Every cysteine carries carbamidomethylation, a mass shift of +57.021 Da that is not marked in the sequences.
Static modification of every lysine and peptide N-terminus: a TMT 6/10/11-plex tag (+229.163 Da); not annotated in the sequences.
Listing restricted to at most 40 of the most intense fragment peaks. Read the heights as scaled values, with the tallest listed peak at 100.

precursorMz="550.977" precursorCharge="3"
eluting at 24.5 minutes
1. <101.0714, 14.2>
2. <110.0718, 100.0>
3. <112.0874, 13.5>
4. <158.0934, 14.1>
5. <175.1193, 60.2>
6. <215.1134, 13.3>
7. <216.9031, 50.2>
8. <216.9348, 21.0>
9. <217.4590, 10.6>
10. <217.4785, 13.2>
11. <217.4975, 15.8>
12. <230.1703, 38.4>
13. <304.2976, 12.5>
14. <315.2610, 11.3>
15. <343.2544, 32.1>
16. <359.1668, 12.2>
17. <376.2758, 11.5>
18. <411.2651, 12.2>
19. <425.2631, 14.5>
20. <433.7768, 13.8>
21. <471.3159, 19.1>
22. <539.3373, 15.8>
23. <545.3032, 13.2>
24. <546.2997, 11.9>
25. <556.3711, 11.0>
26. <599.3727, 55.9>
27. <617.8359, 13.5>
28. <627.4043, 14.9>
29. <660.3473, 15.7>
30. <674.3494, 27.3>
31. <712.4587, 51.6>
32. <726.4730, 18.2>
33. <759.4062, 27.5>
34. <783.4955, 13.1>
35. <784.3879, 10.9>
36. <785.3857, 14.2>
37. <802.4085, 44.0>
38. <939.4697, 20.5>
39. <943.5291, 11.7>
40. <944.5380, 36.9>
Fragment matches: y1 +R (175.1193), y5 (674.3494), y6 +Q (802.4085), y7 +H (939.4697), b1 +L (343.2544), b2 +Q (471.3159), b3 +Q (599.3727), b4 +L (712.4587), b5(2+) +H (425.2631), b8(2+) +QQE (617.8359), y1-NH3 (158.0934), y6-H2O (784.3879), y6-NH3 (785.3857), a1 (315.2610), p-NH3(3+) (545.3032), Q immonium (101.0714), H immonium (110.0718), R-NH3 immonium (112.0874), intact tag (230.1703)
Matches:
1. LQQLHQQELER	0.99
Modifications: only the fixed ones
Calculated mass: 1649.9052 Da
Cleavages seen: 8 of 10
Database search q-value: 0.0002
Protein match: GRIP and coiled-coil domain-containing protein 1 (Gcc1, A6IEA5)
Location: 559-569
Neutral mass: 1649.909 Da
Order not shown by the fragments: Q7-E8, L9-E10
Probably co-isolated: LVNAVGSGR, 2+, precursor 551.33. Ions: y6 (546.2997), b3 (556.3711), b4 (627.4043), y7 (660.3473), b5 (726.4730), b6 (783.4955)

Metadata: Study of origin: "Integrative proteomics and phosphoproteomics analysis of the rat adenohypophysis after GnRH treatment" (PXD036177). The biological source of the sample is Rattus norvegicus. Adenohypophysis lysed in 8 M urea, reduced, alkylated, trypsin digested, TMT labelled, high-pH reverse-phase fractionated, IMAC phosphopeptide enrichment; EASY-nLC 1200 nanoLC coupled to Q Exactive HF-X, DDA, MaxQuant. Sample details: material: adenohypophysis; multiplexed conditions: negative control and GnRH (gonadorelin) treated. Proteins were proteolysed with trypsin. Fragmented using HCD.